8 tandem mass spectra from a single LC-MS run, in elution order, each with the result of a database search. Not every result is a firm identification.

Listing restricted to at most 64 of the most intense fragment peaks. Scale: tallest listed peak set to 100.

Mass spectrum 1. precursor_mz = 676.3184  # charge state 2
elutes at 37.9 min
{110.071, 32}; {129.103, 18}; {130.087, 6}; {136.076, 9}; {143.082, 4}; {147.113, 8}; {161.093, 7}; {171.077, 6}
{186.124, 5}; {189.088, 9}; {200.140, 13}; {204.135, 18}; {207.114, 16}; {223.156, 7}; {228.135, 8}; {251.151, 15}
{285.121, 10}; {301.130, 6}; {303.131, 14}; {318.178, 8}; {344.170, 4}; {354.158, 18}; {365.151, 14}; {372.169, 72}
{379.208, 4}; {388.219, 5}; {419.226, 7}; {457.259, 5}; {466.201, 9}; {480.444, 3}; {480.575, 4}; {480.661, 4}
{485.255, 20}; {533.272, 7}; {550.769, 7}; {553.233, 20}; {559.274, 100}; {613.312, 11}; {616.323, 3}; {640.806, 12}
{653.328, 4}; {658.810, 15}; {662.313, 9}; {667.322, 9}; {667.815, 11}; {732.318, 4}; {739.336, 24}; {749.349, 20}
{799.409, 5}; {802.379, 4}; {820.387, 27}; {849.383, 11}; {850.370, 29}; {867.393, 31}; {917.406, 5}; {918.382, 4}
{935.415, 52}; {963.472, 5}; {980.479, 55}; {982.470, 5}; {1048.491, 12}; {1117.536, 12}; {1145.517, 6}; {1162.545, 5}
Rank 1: AYHLQK[+58.0055]STC[+58.0055]GK 75%
Neutral mass: 1350.622 Da
Fragment ions:
{110.071, 32} immonium H; {129.103, 18} y1-H2O; {130.087, 6} y1-NH3; {136.076, 9} immonium Y; {143.082, 4} n/a; {147.113, 8} y1; {161.093, 7} int(ST-CO); {171.077, 6} int(ST-H2O)
{186.124, 5} y2-H2O; {189.088, 9} int(ST); {200.140, 13} n/a; {204.135, 18} y2; {207.114, 16} a2; {223.156, 7} int(HL-CO); {228.135, 8} n/a; {251.151, 15} int(HL)
{285.121, 10} n/a; {301.130, 6} int(YH); {303.131, 14} n/a; {318.178, 8} n/a; {344.170, 4} a3; {354.158, 18} b3-H2O; {365.151, 14} y3; {372.169, 72} b3
{379.208, 4} int(HLQ); {388.219, 5} n/a; {419.226, 7} n/a; {457.259, 5} a4; {466.201, 9} y4; {480.444, 3} n/a; {480.575, 4} n/a; {480.661, 4} n/a
{485.255, 20} b4; {533.272, 7} n/a; {550.769, 7} n/a; {553.233, 20} y5; {559.274, 100} y9^2; {613.312, 11} b5; {616.323, 3} n/a; {640.806, 12} y10^2
{653.328, 4} n/a; {658.810, 15} n/a; {662.313, 9} n/a; {667.322, 9} precursor-H2O^2; {667.815, 11} precursor-NH3^2; {732.318, 4} n/a; {739.336, 24} y6; {749.349, 20} n/a
{799.409, 5} b6; {802.379, 4} n/a; {820.387, 27} n/a; {849.383, 11} y7-H2O; {850.370, 29} y7-NH3; {867.393, 31} y7; {917.406, 5} n/a; {918.382, 4} n/a
{935.415, 52} n/a; {963.472, 5} n/a; {980.479, 55} y8; {982.470, 5} n/a; {1048.491, 12} n/a; {1117.536, 12} y9; {1145.517, 6} n/a; {1162.545, 5} n/a

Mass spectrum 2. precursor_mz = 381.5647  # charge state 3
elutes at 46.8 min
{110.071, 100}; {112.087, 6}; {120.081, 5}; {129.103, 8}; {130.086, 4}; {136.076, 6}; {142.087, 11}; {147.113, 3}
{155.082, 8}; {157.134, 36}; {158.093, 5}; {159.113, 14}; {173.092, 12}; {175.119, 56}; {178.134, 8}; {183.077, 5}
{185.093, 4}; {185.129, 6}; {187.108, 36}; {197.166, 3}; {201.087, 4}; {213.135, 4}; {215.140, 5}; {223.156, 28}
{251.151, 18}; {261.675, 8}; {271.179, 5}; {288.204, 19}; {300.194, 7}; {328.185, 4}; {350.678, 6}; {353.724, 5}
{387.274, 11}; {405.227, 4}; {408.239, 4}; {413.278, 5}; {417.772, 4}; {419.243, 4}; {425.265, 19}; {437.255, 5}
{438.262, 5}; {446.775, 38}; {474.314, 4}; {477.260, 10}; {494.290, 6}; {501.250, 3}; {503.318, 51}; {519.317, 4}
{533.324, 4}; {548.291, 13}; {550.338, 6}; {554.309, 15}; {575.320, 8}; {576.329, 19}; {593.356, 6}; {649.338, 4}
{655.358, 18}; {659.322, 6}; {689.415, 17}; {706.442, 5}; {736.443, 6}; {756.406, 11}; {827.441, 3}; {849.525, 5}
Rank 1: HLK[+58.0055]IVYRR 75%
Neutral mass: 1141.672 Da
Fragment ions:
{110.071, 100} immonium H; {112.087, 6} immonium R-NH3; {120.081, 5} n/a; {129.103, 8} n/a; {130.086, 4} n/a; {136.076, 6} immonium Y; {142.087, 11} n/a; {147.113, 3} n/a
{155.082, 8} n/a; {157.134, 36} n/a; {158.093, 5} y1-NH3; {159.113, 14} n/a; {173.092, 12} n/a; {175.119, 56} y1; {178.134, 8} n/a; {183.077, 5} n/a
{185.093, 4} n/a; {185.129, 6} n/a; {187.108, 36} n/a; {197.166, 3} n/a; {201.087, 4} n/a; {213.135, 4} n/a; {215.140, 5} n/a; {223.156, 28} a2
{251.151, 18} b2; {261.675, 8} n/a; {271.179, 5} n/a; {288.204, 19} n/a; {300.194, 7} int(LK[+58.0055]); {328.185, 4} n/a; {350.678, 6} n/a; {353.724, 5} y5^2
{387.274, 11} n/a; {405.227, 4} n/a; {408.239, 4} n/a; {413.278, 5} int(LK[+58.0055]I); {417.772, 4} n/a; {419.243, 4} b3-H2O; {425.265, 19} n/a; {437.255, 5} b3
{438.262, 5} y6-NH3^2; {446.775, 38} y6^2; {474.314, 4} n/a; {477.260, 10} y3-NH3; {494.290, 6} y3; {501.250, 3} n/a; {503.318, 51} y7^2; {519.317, 4} n/a
{533.324, 4} n/a; {548.291, 13} n/a; {550.338, 6} b4; {554.309, 15} n/a; {575.320, 8} n/a; {576.329, 19} y4-NH3; {593.356, 6} y4; {649.338, 4} n/a
{655.358, 18} n/a; {659.322, 6} n/a; {689.415, 17} y5-NH3; {706.442, 5} y5; {736.443, 6} n/a; {756.406, 11} n/a; {827.441, 3} n/a; {849.525, 5} n/a

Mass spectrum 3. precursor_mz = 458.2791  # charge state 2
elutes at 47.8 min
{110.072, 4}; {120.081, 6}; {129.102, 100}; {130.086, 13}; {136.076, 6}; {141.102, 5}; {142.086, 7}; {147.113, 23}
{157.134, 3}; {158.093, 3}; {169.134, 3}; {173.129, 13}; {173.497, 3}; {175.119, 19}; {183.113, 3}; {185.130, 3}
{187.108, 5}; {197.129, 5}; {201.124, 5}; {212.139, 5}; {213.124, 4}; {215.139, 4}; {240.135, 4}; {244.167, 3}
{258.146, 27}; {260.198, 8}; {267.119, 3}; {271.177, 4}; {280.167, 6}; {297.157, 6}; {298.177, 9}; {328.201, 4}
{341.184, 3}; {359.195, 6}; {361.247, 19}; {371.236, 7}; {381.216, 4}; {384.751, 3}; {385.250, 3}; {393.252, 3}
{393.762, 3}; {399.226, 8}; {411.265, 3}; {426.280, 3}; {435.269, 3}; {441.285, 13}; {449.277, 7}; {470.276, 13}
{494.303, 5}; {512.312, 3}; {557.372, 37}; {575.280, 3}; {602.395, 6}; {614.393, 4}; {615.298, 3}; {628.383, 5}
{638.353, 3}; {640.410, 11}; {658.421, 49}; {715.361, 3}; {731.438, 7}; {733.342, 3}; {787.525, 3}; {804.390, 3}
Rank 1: AK[+58.0055]TPVTLK 65%
Neutral mass: 914.544 Da
Fragment ions:
{110.072, 4} n/a; {120.081, 6} n/a; {129.102, 100} y1-H2O; {130.086, 13} y1-NH3; {136.076, 6} n/a; {141.102, 5} n/a; {142.086, 7} n/a; {147.113, 23} y1
{157.134, 3} n/a; {158.093, 3} n/a; {169.134, 3} n/a; {173.129, 13} n/a; {173.497, 3} n/a; {175.119, 19} n/a; {183.113, 3} n/a; {185.130, 3} n/a
{187.108, 5} n/a; {197.129, 5} n/a; {201.124, 5} n/a; {212.139, 5} n/a; {213.124, 4} n/a; {215.139, 4} n/a; {240.135, 4} b2-H2O; {244.167, 3} n/a
{258.146, 27} b2; {260.198, 8} y2; {267.119, 3} n/a; {271.177, 4} n/a; {280.167, 6} int(TPV-H2O); {297.157, 6} n/a; {298.177, 9} int(TPV); {328.201, 4} n/a
{341.184, 3} b3-H2O; {359.195, 6} b3; {361.247, 19} y3; {371.236, 7} n/a; {381.216, 4} n/a; {384.751, 3} n/a; {385.250, 3} n/a; {393.252, 3} n/a
{393.762, 3} n/a; {399.226, 8} int(TPVT); {411.265, 3} int(PVTL); {426.280, 3} n/a; {435.269, 3} n/a; {441.285, 13} n/a; {449.277, 7} precursor-H2O^2; {470.276, 13} n/a
{494.303, 5} n/a; {512.312, 3} n/a; {557.372, 37} y5; {575.280, 3} n/a; {602.395, 6} n/a; {614.393, 4} n/a; {615.298, 3} n/a; {628.383, 5} n/a
{638.353, 3} b6-H2O; {640.410, 11} y6-H2O; {658.421, 49} y6; {715.361, 3} n/a; {731.438, 7} n/a; {733.342, 3} n/a; {787.525, 3} n/a; {804.390, 3} n/a

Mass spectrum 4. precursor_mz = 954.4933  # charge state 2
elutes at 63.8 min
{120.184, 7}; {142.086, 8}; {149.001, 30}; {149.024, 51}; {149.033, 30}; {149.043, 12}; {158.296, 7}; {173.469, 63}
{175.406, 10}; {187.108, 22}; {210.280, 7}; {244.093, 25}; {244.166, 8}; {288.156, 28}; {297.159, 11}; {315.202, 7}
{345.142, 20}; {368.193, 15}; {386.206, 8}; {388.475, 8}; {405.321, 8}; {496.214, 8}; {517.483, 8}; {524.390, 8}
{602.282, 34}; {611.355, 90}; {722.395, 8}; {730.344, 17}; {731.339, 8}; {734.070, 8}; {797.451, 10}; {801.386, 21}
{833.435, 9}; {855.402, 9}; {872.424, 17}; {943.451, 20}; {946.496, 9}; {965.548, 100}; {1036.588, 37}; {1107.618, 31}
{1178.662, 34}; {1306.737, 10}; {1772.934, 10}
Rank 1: DQTK[+58.0055]AQAAAPASVPAQAPK 75%
Neutral mass: 1906.972 Da
Fragment ions:
{120.184, 7} n/a; {142.086, 8} n/a; {149.001, 30} n/a; {149.024, 51} n/a; {149.033, 30} n/a; {149.043, 12} n/a; {158.296, 7} n/a; {173.469, 63} n/a
{175.406, 10} n/a; {187.108, 22} int(SV); {210.280, 7} n/a; {244.093, 25} b2; {244.166, 8} y2; {288.156, 28} int(TK[+58.0055]); {297.159, 11} int(PAQ); {315.202, 7} y3
{345.142, 20} b3; {368.193, 15} int(PAQA); {386.206, 8} int(K[+58.0055]AQ); {388.475, 8} n/a; {405.321, 8} n/a; {496.214, 8} n/a; {517.483, 8} n/a; {524.390, 8} n/a
{602.282, 34} b5; {611.355, 90} y6; {722.395, 8} n/a; {730.344, 17} b6; {731.339, 8} n/a; {734.070, 8} n/a; {797.451, 10} y8; {801.386, 21} b7
{833.435, 9} n/a; {855.402, 9} b8-NH3; {872.424, 17} b8; {943.451, 20} b9; {946.496, 9} n/a; {965.548, 100} y10; {1036.588, 37} y11; {1107.618, 31} y12
{1178.662, 34} y13; {1306.737, 10} y14; {1772.934, 10} n/a

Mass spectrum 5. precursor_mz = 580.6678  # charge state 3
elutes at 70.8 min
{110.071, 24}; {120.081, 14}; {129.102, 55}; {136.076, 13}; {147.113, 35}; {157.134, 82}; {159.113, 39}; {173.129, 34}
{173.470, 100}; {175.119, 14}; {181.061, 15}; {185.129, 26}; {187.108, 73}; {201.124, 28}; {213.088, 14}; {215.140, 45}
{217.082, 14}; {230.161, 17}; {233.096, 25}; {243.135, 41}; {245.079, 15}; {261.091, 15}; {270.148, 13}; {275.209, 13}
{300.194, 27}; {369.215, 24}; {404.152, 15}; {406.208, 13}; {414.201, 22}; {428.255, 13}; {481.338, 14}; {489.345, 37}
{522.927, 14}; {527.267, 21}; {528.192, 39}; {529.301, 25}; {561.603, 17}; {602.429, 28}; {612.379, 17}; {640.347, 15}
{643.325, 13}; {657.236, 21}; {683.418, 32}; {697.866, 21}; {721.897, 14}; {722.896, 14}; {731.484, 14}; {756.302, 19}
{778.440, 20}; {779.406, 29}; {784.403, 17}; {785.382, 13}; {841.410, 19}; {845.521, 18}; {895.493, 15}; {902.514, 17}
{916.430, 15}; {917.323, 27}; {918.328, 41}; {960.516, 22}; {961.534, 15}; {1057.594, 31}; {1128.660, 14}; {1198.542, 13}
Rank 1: AILK[+58.0055]QAPDNEITIKK 70%
Neutral mass: 1738.982 Da
Fragment ions:
{110.071, 24} n/a; {120.081, 14} n/a; {129.102, 55} y1-H2O; {136.076, 13} n/a; {147.113, 35} y1; {157.134, 82} a2; {159.113, 39} n/a; {173.129, 34} n/a
{173.470, 100} n/a; {175.119, 14} n/a; {181.061, 15} n/a; {185.129, 26} b2; {187.108, 73} n/a; {201.124, 28} n/a; {213.088, 14} n/a; {215.140, 45} n/a
{217.082, 14} n/a; {230.161, 17} n/a; {233.096, 25} n/a; {243.135, 41} n/a; {245.079, 15} n/a; {261.091, 15} n/a; {270.148, 13} n/a; {275.209, 13} y2
{300.194, 27} n/a; {369.215, 24} n/a; {404.152, 15} n/a; {406.208, 13} n/a; {414.201, 22} n/a; {428.255, 13} int(LK[+58.0055]Q); {481.338, 14} n/a; {489.345, 37} y4
{522.927, 14} n/a; {527.267, 21} n/a; {528.192, 39} n/a; {529.301, 25} y9^2; {561.603, 17} n/a; {602.429, 28} y5; {612.379, 17} b5; {640.347, 15} n/a
{643.325, 13} n/a; {657.236, 21} n/a; {683.418, 32} b6; {697.866, 21} n/a; {721.897, 14} y12^2; {722.896, 14} n/a; {731.484, 14} y6; {756.302, 19} n/a
{778.440, 20} y13^2; {779.406, 29} n/a; {784.403, 17} n/a; {785.382, 13} n/a; {841.410, 19} n/a; {845.521, 18} y7; {895.493, 15} b8; {902.514, 17} n/a
{916.430, 15} n/a; {917.323, 27} n/a; {918.328, 41} n/a; {960.516, 22} n/a; {961.534, 15} n/a; {1057.594, 31} y9; {1128.660, 14} n/a; {1198.542, 13} n/a

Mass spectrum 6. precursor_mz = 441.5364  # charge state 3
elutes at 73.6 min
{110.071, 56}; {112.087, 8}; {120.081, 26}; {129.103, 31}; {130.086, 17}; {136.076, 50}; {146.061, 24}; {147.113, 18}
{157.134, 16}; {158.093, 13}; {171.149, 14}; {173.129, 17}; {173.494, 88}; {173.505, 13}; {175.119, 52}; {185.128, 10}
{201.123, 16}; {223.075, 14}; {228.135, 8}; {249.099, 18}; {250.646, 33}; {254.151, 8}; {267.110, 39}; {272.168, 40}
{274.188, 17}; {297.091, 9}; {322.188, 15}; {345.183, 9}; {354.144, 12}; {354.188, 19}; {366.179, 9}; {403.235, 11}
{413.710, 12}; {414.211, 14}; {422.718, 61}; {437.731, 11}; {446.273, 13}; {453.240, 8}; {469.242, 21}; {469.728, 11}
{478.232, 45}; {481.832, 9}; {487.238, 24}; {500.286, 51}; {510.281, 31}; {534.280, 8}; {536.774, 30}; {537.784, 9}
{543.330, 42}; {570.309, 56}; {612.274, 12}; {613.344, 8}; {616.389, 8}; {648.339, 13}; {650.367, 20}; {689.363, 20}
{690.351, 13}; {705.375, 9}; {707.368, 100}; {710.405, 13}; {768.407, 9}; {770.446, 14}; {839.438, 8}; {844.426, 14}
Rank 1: C[+58.0055]SVEHHTFFR via the M+2 peak 90%
Protein match: Band 4.1-like protein 4A (EPB41L4A, Q9HCS5)
Neutral mass: 1321.587 Da (M+2 peak)
Fragment ions:
{110.071, 56} immonium H; {112.087, 8} immonium R-NH3; {120.081, 26} immonium F; {129.103, 31} n/a; {130.086, 17} n/a; {136.076, 50} n/a; {146.061, 24} n/a; {147.113, 18} n/a
{157.134, 16} n/a; {158.093, 13} y1-NH3; {171.149, 14} n/a; {173.129, 17} n/a; {173.494, 88} n/a; {173.505, 13} n/a; {175.119, 52} y1; {185.128, 10} n/a
{201.123, 16} n/a; {223.075, 14} n/a; {228.135, 8} n/a; {249.099, 18} n/a; {250.646, 33} n/a; {254.151, 8} n/a; {267.110, 39} n/a; {272.168, 40} n/a
{274.188, 17} n/a; {297.091, 9} n/a; {322.188, 15} y2; {345.183, 9} y5-H2O^2; {354.144, 12} n/a; {354.188, 19} y5^2; {366.179, 9} int(VEH); {403.235, 11} n/a
{413.710, 12} y6-H2O^2; {414.211, 14} y6-H2O^2 isotope; {422.718, 61} y6^2; {437.731, 11} n/a; {446.273, 13} n/a; {453.240, 8} n/a; {469.242, 21} n/a; {469.728, 11} n/a
{478.232, 45} y7-H2O^2; {481.832, 9} n/a; {487.238, 24} y7^2; {500.286, 51} n/a; {510.281, 31} n/a; {534.280, 8} n/a; {536.774, 30} y8^2; {537.784, 9} n/a
{543.330, 42} n/a; {570.309, 56} y4; {612.274, 12} n/a; {613.344, 8} n/a; {616.389, 8} n/a; {648.339, 13} n/a; {650.367, 20} n/a; {689.363, 20} y5-H2O
{690.351, 13} n/a; {705.375, 9} n/a; {707.368, 100} y5; {710.405, 13} n/a; {768.407, 9} n/a; {770.446, 14} n/a; {839.438, 8} n/a; {844.426, 14} y6

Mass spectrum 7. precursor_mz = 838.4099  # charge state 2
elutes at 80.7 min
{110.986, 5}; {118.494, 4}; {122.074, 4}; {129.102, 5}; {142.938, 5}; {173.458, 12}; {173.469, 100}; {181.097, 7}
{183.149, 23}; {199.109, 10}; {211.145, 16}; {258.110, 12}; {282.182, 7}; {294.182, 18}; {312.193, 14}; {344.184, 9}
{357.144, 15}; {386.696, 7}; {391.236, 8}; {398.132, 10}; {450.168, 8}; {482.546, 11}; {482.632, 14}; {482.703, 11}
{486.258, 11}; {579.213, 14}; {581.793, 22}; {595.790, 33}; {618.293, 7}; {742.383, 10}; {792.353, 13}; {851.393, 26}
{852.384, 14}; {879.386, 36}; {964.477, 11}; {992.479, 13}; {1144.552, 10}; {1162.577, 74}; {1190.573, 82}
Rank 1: SSTPLPTISSSAENT[+27.9949]R 20%; alternatively SSTPLPTISS[+27.9949]SAENTR 10%; alternatively SSTPLPTISSS[+27.9949]AENTR 10%
Localization is not certain.
Neutral mass: 1674.805 Da
Fragment ions (top candidate):
{110.986, 5} n/a; {118.494, 4} n/a; {122.074, 4} n/a; {129.102, 5} n/a; {142.938, 5} n/a; {173.458, 12} n/a; {173.469, 100} n/a; {181.097, 7} n/a
{183.149, 23} n/a; {199.109, 10} n/a; {211.145, 16} n/a; {258.110, 12} b3-H2O; {282.182, 7} n/a; {294.182, 18} int(TPL-H2O); {312.193, 14} int(TPL); {344.184, 9} n/a
{357.144, 15} n/a; {386.696, 7} n/a; {391.236, 8} n/a; {398.132, 10} n/a; {450.168, 8} n/a; {482.546, 11} n/a; {482.632, 14} n/a; {482.703, 11} n/a
{486.258, 11} b5; {579.213, 14} n/a; {581.793, 22} n/a; {595.790, 33} y11^2; {618.293, 7} y5; {742.383, 10} y14-H2O^2; {792.353, 13} y7; {851.393, 26} n/a
{852.384, 14} n/a; {879.386, 36} y8; {964.477, 11} n/a; {992.479, 13} y9; {1144.552, 10} n/a; {1162.577, 74} n/a; {1190.573, 82} y11

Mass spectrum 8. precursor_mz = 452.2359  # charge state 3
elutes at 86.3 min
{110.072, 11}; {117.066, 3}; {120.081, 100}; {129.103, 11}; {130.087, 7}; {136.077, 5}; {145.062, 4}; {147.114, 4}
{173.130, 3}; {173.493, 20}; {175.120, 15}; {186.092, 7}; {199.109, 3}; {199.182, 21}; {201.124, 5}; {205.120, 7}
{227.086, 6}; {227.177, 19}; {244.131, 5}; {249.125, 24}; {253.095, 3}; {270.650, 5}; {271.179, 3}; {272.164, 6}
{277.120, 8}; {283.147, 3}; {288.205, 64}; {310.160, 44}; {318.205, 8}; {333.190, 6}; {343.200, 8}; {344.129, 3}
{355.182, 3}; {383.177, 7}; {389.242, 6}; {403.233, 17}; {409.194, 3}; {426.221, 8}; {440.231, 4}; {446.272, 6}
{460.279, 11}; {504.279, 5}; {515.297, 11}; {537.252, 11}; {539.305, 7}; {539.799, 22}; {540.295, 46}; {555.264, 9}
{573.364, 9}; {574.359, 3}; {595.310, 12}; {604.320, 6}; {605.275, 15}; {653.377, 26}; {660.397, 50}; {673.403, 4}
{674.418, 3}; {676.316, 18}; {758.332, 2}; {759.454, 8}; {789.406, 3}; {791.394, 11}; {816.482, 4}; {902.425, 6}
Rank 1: FEAK[+226.0776]IHDLR 90%
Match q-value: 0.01
Neutral mass: 1353.686 Da
Fragment ions:
{110.072, 11} immonium H; {117.066, 3} n/a; {120.081, 100} immonium F; {129.103, 11} n/a; {130.087, 7} n/a; {136.077, 5} n/a; {145.062, 4} n/a; {147.114, 4} n/a
{173.130, 3} n/a; {173.493, 20} n/a; {175.120, 15} y1; {186.092, 7} n/a; {199.109, 3} n/a; {199.182, 21} n/a; {201.124, 5} n/a; {205.120, 7} n/a
{227.086, 6} n/a; {227.177, 19} n/a; {244.131, 5} n/a; {249.125, 24} a2; {253.095, 3} int(HD); {270.650, 5} y4^2; {271.179, 3} y2-NH3; {272.164, 6} n/a
{277.120, 8} b2; {283.147, 3} n/a; {288.205, 64} y2; {310.160, 44} n/a; {318.205, 8} n/a; {333.190, 6} n/a; {343.200, 8} n/a; {344.129, 3} n/a
{355.182, 3} n/a; {383.177, 7} n/a; {389.242, 6} n/a; {403.233, 17} y3; {409.194, 3} n/a; {426.221, 8} int(AK[+226.0776]); {440.231, 4} n/a; {446.272, 6} n/a
{460.279, 11} n/a; {504.279, 5} y6^2; {515.297, 11} n/a; {537.252, 11} int(EAK[+226.0776]-H2O); {539.305, 7} int(AK[+226.0776]I); {539.799, 22} y7^2; {540.295, 46} y4; {555.264, 9} int(EAK[+226.0776])
{573.364, 9} n/a; {574.359, 3} n/a; {595.310, 12} y8-H2O^2; {604.320, 6} y8^2; {605.275, 15} n/a; {653.377, 26} y5; {660.397, 50} n/a; {673.403, 4} n/a
{674.418, 3} n/a; {676.316, 18} n/a; {758.332, 2} n/a; {759.454, 8} n/a; {789.406, 3} n/a; {791.394, 11} n/a; {816.482, 4} n/a; {902.425, 6} n/a

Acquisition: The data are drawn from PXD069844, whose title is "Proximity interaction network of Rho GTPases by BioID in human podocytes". The material is from Homo sapiens. Protease: trypsin. The instrument was Orbitrap Fusion.